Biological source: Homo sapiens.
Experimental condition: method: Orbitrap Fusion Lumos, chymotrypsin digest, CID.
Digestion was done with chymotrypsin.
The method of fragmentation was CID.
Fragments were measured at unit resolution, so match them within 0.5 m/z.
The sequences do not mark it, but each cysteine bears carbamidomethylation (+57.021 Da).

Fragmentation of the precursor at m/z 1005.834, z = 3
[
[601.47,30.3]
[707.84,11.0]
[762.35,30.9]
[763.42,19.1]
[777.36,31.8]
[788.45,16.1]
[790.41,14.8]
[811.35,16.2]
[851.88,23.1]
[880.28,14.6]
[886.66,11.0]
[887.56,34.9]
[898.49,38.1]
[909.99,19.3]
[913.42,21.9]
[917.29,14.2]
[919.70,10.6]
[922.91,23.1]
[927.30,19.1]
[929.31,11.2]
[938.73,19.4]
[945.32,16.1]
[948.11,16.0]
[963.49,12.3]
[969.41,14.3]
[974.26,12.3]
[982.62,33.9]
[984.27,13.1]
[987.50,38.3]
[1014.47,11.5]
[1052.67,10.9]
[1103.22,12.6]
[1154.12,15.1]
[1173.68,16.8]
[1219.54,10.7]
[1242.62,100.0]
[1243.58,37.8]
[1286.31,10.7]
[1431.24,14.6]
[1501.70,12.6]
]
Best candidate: MQRGQPLSPEKYVTSAPMPEPQAPGRY
Probability correct: 90%
PTMs: none | Elemental formula: C132H207N37O40S2 | Bonds covered: 9 of 26 | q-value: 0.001 | From protein: Immunoglobulin heavy constant mu (IGHM, P01871) | Order taken from the database: M1-Q2, R3-Q5, P6-L7, P9-V13, T14-S15, P17-M18, P19-E20, P21-Y27
Fragment assignments:
1242.62	y11
898.49	b8
1243.58	y11 iso1
887.56	b16²⁺
601.47	b5
851.88	b15²⁺
811.35	b7
788.45	y7
1154.12	b21-H2O²⁺
1501.70	y14
1103.22	y20²⁺
1014.47	y9
919.70	y25³⁺